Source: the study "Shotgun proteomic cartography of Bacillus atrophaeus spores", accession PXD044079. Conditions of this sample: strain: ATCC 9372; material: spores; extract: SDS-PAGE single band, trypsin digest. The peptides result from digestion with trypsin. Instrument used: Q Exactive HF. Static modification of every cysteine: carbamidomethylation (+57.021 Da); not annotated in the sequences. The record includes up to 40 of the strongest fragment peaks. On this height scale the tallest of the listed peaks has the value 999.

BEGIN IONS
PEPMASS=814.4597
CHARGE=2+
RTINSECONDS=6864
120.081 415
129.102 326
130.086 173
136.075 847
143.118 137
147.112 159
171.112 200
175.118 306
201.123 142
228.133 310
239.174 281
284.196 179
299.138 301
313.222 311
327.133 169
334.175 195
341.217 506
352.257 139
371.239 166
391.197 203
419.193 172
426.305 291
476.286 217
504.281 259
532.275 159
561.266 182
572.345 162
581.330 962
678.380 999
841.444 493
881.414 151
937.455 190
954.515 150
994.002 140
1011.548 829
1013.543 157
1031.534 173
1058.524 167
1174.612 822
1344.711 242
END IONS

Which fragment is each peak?
147.112  y1
581.330  y5
678.380  y6
841.444  y7
1011.548  y9
1174.612  y10
1344.711  y12
171.112  b2
284.196  b3
341.217  b4
129.102  y1-H2O
130.086  y1-NH3
476.286  y4-H2O
143.118  a2
313.222  a4
228.133  int. GIG
334.175  int. GLY
391.197  int. GLYG
419.193  int. YPSA
532.275  int. PSAYI
136.075  Imm-Y

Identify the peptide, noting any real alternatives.
LGIGLYGLYPSAYIK
Conf.: confident, 99%
Next best: none in contention

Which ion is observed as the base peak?
The ion y6 gives the peak at m/z 678.380; it corresponds to the last 6 residues (PSAYIK), charge 1+.

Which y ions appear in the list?
y1, y5, y6, y7, y9, y10 and y12.